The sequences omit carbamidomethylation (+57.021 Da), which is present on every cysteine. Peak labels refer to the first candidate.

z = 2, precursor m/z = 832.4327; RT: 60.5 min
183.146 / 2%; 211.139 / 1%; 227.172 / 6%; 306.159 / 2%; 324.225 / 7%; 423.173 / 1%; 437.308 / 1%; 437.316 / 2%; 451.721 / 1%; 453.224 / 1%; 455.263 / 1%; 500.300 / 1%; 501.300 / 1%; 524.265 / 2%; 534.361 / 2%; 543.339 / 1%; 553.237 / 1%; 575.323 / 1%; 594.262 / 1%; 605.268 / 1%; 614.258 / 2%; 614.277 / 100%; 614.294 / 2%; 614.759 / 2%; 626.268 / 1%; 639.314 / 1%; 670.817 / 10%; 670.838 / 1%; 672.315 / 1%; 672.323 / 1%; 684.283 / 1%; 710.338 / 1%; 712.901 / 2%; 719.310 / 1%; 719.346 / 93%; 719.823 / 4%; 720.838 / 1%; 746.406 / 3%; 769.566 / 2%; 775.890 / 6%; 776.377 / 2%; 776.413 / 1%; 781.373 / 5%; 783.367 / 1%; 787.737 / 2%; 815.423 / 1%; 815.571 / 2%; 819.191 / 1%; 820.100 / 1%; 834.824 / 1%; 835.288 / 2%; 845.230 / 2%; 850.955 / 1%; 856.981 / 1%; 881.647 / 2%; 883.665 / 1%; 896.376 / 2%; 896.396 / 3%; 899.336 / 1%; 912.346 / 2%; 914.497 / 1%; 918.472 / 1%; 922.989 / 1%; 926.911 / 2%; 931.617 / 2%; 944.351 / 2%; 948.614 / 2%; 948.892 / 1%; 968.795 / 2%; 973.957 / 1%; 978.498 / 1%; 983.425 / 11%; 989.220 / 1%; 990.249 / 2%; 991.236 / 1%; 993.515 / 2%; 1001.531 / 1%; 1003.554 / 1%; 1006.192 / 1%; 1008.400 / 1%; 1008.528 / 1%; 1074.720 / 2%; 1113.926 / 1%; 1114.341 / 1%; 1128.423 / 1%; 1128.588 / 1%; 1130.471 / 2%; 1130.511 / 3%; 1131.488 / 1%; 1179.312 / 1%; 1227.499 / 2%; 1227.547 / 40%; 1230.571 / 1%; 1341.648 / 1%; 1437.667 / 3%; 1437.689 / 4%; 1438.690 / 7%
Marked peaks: 306.159 [y2 +MR] | 453.224 [y3 +F] | 524.265 [y4 +A] | 781.373 [y6 +EQ] | 896.396 [y7 +D] | 983.425 [y8 +S] | 1130.511 [y9 +F] | 1227.547 [y10 +P] | 614.277 [y10++] | 670.817 [y11++ +L] | 1437.689 [y12 +P] | 719.346 [y12++] | 775.890 [y13++ +I] | 227.172 [b2 +II] | 324.225 [b3 +P] | 437.316 [b4 +L] | 534.361 [b5 +P] | 605.268 [y10-H2O++] | 710.338 [y12-H2O++] | 1341.648 [b12-NH3] | 455.263 [PLPF internal] | 1438.690 [y12 isotope]
Candidates, best first:
1. IIPLPFSDEQAFMR, 99%
Modified residues: none
Calculated mass: 1662.8440 Da
Mass error: +4.1 ppm
Bonds covered: 11 of 13
Order not shown by the fragments: E9-Q10, M13-R14

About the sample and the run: Sample species: Candidatus Lokiarchaeum ossiferum. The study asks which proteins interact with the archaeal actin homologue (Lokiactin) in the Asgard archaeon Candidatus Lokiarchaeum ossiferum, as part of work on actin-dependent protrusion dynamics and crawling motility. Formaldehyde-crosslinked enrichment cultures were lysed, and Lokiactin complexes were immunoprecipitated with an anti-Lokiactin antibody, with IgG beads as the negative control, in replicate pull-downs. Sample details: material: formaldehyde-crosslinked cell lysate; treatment: IgG beads (control); extract: immunoprecipitation, on-bead digest. The proteins underwent trypsin digestion. Instrument: timsTOF HT.